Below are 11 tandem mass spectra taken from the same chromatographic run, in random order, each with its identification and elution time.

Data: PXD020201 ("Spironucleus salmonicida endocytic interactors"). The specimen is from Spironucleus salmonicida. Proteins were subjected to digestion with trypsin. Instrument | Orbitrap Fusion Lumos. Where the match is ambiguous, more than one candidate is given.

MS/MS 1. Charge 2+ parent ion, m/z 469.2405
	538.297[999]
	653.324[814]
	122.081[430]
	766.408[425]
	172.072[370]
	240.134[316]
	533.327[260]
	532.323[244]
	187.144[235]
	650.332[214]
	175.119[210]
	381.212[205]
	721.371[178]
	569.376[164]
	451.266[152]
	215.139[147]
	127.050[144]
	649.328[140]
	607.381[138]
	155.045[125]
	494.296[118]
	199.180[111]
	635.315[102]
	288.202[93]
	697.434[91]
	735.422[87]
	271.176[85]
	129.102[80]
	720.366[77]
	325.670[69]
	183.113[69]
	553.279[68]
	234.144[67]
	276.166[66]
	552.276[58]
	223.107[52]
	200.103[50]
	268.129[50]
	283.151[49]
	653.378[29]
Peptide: GNLDSYLR [near certain, 99%]
Fragment assignments:
538.30  y4
653.32  y5
766.41  y6
172.07  b2
175.12  y1
451.27  y3
155.05  b2-NH3
635.32  y5-H2O
288.20  y2
271.18  y2-NH3
268.13  b3-NH3
Eluted at 23.5 min

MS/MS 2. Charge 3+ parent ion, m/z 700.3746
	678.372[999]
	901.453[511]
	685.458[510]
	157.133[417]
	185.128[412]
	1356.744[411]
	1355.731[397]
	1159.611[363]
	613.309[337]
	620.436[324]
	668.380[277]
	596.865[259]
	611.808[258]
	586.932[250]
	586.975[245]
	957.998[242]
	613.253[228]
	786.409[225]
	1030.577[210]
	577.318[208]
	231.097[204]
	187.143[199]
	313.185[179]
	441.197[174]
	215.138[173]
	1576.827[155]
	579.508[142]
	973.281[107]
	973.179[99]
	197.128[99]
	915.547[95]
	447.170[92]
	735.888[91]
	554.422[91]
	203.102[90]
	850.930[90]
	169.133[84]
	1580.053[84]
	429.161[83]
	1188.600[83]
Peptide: ALITETDPVEDTEPSKILK [near certain, 99%]
Fragment assignments:
678.37  y12^2
901.45  y16^2
685.46  y6
157.13  a2
185.13  b2
1356.74  y12 isotope
1355.73  y12
1159.61  y10
958.00  y17^2
786.41  y14^2
1030.58  y9
231.10  internal TE
187.14  y3^2
313.19  internal PSK
441.20  internal DPVE
215.14  internal IT
197.13  internal PV
915.55  y8
447.17  internal TETD
735.89  y13^2
203.10  internal TE-CO
850.93  y15^2
169.13  internal PV-CO
Eluted at 26.6 min

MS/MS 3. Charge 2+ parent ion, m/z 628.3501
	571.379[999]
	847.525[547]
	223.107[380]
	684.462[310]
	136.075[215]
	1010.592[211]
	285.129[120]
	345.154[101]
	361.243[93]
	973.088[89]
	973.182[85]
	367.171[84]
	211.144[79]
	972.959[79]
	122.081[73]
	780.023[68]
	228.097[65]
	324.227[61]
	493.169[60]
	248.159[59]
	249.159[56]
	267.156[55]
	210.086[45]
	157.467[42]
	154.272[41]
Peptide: GTSYYIPIITK [near certain, 99%]
Fragment assignments:
571.38  y5
847.53  y7
684.46  y6
136.08  imm Y
1010.59  y8
361.24  y3
211.14  internal IP
228.10  b3-H2O
324.23  internal IPI
248.16  y2
Eluted at 29.5 min

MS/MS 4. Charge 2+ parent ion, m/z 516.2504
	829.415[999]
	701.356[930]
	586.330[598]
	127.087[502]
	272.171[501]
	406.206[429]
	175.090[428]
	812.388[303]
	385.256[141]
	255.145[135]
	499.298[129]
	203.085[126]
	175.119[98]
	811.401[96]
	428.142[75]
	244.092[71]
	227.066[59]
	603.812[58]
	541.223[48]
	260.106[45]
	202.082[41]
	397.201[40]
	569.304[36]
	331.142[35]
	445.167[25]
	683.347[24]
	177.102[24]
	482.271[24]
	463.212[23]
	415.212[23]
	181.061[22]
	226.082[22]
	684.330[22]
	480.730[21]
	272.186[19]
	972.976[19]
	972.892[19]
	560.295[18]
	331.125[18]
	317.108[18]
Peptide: AMQDSNLPR [near certain, 99%]
Fragment assignments:
829.42  y7
701.36  y6
586.33  y5
272.17  y2
406.21  y7-H2O^2
175.09  a2
812.39  y7-NH3
385.26  y3
255.15  y2-NH3
499.30  y4
203.09  b2
175.12  y1
811.40  y7-H2O
244.09  internal QD
260.11  internal MQ
202.08  internal SN
569.30  y5-NH3
331.14  b3
445.17  internal QDSN
683.35  y6-H2O
482.27  y4-NH3
415.21  y7^2
684.33  y6-NH3
480.73  y8^2
331.13  internal QDS
317.11  internal DSN
Eluted at 17.1 min

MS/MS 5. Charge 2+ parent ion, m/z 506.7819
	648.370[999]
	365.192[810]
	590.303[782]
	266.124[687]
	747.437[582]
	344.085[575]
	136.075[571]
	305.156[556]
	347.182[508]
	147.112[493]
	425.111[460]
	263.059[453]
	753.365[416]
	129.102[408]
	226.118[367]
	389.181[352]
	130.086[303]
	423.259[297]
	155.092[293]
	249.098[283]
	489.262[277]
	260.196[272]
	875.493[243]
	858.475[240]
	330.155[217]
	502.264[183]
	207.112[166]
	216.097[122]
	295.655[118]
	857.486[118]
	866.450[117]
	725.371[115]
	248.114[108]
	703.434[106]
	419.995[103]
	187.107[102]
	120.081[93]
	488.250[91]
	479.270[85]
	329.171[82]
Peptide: HQVPQYLK [near certain, 99%]
Fragment assignments:
648.37  y5
365.19  b3
590.30  b5
266.12  b2
747.44  y6
136.08  imm Y
347.18  b3-H2O
147.11  y1
753.37  b6
129.10  y1-H2O
226.12  internal PQ
389.18  internal PQY
130.09  y1-NH3
423.26  y3
249.10  b2-NH3
260.20  y2
875.49  y7
858.48  y7-NH3
502.26  internal PQYL
295.66  b5^2
866.45  b7
725.37  a6
248.11  b2-H2O
488.25  internal VPQY
Eluted at 17.9 min

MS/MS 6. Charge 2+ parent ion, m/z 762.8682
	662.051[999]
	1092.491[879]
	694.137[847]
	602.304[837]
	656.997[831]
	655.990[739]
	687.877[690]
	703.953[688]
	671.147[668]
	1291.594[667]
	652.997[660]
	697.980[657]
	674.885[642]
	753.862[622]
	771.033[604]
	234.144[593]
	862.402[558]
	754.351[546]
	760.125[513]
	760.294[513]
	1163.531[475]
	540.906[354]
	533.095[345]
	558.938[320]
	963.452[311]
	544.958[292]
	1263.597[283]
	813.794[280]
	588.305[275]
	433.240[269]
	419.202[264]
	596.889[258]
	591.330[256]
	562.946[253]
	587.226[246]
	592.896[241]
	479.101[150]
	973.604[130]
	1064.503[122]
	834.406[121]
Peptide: RFDENSITEAQSK [near certain, 99%]
Fragment assignments:
1092.49  b9
1291.59  b11
753.86  p-H2O^2
234.14  y2
862.40  b7
754.35  p-NH3^2
1163.53  b10
963.45  b8
1263.60  a11
433.24  y4
419.20  b3
1064.50  a9
834.41  a7
Eluted at 18.1 min

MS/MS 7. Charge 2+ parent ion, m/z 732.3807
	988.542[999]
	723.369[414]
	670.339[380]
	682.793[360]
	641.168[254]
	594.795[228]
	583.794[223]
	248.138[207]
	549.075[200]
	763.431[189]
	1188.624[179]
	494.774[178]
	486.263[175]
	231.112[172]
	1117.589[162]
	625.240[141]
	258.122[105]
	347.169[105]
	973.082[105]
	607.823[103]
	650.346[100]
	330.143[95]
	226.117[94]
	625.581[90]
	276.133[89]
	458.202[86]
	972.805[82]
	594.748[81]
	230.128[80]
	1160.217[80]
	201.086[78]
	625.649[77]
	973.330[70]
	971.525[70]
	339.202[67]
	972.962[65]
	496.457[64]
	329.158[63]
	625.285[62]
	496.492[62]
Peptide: QFAEPQIFNLEK [near certain, 99%]
Fragment assignments:
988.54  y8
723.37  p-H2O^2
248.14  a2
763.43  y6
1188.62  y10
494.77  y8^2
486.26  y8-NH3^2
1117.59  y9
258.12  b2-H2O
347.17  b3
650.35  y5
330.14  b3-NH3
226.12  internal PQ
276.13  b2
458.20  b4-H2O
201.09  internal AE
339.20  internal PQI
329.16  b3-H2O
Eluted at 30.3 min

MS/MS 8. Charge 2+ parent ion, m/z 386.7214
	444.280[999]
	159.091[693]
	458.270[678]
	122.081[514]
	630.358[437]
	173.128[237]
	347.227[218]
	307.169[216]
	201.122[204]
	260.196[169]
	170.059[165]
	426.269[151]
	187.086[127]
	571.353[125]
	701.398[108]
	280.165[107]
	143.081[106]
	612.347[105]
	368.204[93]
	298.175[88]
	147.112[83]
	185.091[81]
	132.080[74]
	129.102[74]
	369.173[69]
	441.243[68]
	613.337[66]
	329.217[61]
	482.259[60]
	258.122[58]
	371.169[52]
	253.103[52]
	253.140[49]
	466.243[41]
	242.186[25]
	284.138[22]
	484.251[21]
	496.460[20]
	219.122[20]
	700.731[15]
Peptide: AAWPSLK [near certain, 99%]
Fragment assignments:
444.28  y4
159.09  imm W
630.36  y5
173.13  internal SL-CO
347.23  y3
307.17  y5-NH3^2
201.12  internal SL
260.20  y2
426.27  y4-H2O
701.40  y6
280.17  internal PSL-H2O
143.08  b2
612.35  y5-H2O
298.18  internal PSL
147.11  y1
185.09  internal PS
129.10  y1-H2O
613.34  y5-NH3
329.22  y3-H2O
258.12  internal AW
371.17  internal WPS
242.19  y2-H2O
284.14  internal WP
484.25  internal WPSL
Eluted at 24.5 min

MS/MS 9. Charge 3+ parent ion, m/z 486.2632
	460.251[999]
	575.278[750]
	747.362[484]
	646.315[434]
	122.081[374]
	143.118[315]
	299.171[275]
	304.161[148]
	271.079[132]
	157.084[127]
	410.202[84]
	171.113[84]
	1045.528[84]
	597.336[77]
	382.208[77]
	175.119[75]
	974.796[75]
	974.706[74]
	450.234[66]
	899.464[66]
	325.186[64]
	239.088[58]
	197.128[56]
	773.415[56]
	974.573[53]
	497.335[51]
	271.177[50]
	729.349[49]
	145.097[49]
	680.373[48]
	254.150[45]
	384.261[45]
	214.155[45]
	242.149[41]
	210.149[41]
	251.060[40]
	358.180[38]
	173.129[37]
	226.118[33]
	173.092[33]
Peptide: GLQLGAGLTADGVER [near certain, 99%]
Fragment assignments:
460.25  y4
575.28  y5
747.36  y7
646.32  y6
143.12  a2
299.17  b3
304.16  y2
171.11  b2
1045.53  y11
597.34  b7
175.12  y1
450.23  y9-H2O^2
899.46  y9-H2O
271.18  a3
729.35  y7-H2O
145.10  internal TA-CO
214.16  internal LQ-CO
242.15  internal LQ
173.09  internal TA
Eluted at 26.7 min

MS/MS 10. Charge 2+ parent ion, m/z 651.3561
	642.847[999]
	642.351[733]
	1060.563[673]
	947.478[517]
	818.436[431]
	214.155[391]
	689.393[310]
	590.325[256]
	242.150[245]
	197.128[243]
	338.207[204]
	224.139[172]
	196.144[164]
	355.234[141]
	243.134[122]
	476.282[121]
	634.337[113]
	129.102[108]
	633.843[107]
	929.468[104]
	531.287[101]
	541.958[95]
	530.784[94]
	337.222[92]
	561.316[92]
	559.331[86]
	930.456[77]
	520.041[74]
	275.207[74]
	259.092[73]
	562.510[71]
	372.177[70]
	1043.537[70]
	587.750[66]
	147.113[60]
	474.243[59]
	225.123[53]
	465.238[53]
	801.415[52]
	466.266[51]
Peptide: QLLEEVNSNKK [near certain, 99%]
Fragment assignments:
642.85  p-NH3^2
642.35  p-H2O^2
1060.56  y9
947.48  y8
818.44  y7
214.16  a2
689.39  y6
590.33  y5
242.15  b2
338.21  b3-NH3
224.14  b2-H2O
355.23  b3
243.13  internal LE
476.28  y4
129.10  y1-H2O
929.47  y8-H2O
531.29  y9^2 isotope
530.78  y9^2
337.22  b3-H2O
930.46  y8-NH3
275.21  y2
259.09  internal EE
372.18  internal LEE
1043.54  y9-NH3
147.11  y1
474.24  y8^2
225.12  b2-NH3
465.24  y8-H2O^2
801.42  y7-NH3
466.27  b4-H2O
Eluted at 18.1 min

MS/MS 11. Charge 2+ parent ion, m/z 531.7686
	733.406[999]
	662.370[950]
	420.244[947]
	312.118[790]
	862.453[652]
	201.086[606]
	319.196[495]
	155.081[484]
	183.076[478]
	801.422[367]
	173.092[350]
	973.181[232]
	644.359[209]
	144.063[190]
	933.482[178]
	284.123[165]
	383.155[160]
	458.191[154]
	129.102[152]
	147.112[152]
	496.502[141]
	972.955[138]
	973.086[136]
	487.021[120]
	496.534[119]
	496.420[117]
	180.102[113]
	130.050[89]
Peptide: EAEAELTTAK [near certain, 99%]
Fragment assignments:
733.41  y7
662.37  y6
420.24  y4
312.12  b3-H2O
862.45  y8
201.09  b2
319.20  y3
183.08  b2-H2O
173.09  a2
644.36  y6-H2O
933.48  y9
383.16  b4-H2O
129.10  y1-H2O
147.11  y1
Eluted at 16.2 min